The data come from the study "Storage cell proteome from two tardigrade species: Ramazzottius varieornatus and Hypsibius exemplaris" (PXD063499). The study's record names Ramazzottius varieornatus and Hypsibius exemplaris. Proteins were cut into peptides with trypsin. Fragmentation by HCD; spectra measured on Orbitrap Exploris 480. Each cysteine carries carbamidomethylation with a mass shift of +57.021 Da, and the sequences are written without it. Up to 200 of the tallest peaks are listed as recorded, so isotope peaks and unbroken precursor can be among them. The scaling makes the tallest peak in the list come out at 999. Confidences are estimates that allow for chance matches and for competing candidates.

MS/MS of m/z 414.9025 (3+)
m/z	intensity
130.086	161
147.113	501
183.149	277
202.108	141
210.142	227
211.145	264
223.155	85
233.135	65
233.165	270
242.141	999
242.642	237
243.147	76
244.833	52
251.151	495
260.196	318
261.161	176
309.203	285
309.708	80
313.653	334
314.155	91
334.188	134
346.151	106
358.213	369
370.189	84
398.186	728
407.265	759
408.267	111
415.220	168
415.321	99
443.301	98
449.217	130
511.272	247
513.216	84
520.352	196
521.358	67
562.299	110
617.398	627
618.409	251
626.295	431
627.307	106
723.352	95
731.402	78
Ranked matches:
* LHM[Oxidation]IDPIFLK	0.99
Modifications: oxidation on M3
Molecular formula: C59H95N13O14S
Monoisotopic mass: 1241.6842 Da
Precursor mass error: +1.2 ppm
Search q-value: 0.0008
Protein: Vitellogenin (RvY_01073-1, A0A1D1UL42)
Protein positions: 380-389
Protein's organism: Ramazzottius varieornatus
Measured neutral mass: 1241.686 Da
Specificity: one end was not made by the enzyme
Fragment ions:
y1-NH3: 130.086
y1: 147.113
int. PI-CO: 183.149
int. PI: 211.145
a2: 223.155
int. IF-CO: 233.165
b2: 251.151
y2: 260.196
int. IF: 261.161
y5²⁺: 309.203
y5²⁺ iso1: 309.708
b5²⁺: 313.653
b5²⁺ iso1: 314.155
b3-CH4SO: 334.188
int. PIF: 358.213
a3: 370.189
b3: 398.186
y3: 407.265
y3 iso1: 408.267
b4: 511.272
int. HM[Oxidation]ID: 513.216
y4: 520.352
y4 iso1: 521.358
b5-CH4SO: 562.299
y5: 617.398
b5: 626.295
b6: 723.352